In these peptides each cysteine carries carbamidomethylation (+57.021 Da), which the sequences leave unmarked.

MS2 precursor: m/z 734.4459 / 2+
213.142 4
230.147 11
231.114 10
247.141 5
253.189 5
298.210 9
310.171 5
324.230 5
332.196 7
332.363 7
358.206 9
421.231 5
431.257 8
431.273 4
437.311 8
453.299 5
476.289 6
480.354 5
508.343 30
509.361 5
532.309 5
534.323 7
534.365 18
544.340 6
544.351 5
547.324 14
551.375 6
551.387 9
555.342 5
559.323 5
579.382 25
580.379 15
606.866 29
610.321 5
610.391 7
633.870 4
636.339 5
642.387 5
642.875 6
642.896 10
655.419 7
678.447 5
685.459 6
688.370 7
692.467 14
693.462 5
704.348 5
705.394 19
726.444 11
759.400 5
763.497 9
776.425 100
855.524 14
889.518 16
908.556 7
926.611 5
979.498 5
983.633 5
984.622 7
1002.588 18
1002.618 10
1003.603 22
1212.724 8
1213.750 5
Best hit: (-17.03)-QKLLLAQLHHRK
P(correct): 0.55
Other candidates: anything else (0.45)
Observed mass: 1466.877 Da
Fragment ions:
551.387 a5
559.323 y4-18
579.382 b5
889.518 y7
1002.588 y8

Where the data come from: Origin (species): Homo sapiens. Sample details: material: esophagogastric junction tissue. The sample was digested using trypsin. Acquisition was done on autoflex.